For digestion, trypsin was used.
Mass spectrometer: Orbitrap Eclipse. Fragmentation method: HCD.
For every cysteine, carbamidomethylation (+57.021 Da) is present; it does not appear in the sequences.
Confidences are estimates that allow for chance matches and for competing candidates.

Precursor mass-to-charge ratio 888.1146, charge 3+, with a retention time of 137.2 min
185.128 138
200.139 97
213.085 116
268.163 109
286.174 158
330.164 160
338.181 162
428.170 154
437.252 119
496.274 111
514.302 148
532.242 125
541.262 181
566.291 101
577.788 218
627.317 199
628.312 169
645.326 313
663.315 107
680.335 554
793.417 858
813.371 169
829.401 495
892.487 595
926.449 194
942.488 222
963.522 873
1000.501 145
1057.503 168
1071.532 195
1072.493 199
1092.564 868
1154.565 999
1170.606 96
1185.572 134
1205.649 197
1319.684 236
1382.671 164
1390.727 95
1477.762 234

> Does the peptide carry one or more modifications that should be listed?
No, none.

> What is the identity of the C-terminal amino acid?
R, that is, arginine.

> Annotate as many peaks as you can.
185.13,b2
268.16,b3-H2O
286.17,b3
330.16,internal TLD
338.18,y2
437.25,y3
496.27,b5-H2O
541.26,internal PSDQI
566.29,y4
627.32,b6-H2O
645.33,b6
680.34,y5
793.42,y6
829.40,b8
892.49,y7
963.52,y8
1000.50,y18-H2O++
1072.49,b10
1092.56,y9
1185.57,b11
1205.65,y10
1319.68,y11
1390.73,y12
1477.76,y13

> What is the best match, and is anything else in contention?
IATLDMPSDQISANLEAVINEVYR (prob. 0.99)

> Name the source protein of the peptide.
Large ribosomal subunit protein uL1m (LOC100760353, A0A9J7EZS7), residues 266 to 289 (not unique: other genes encoding it, 2).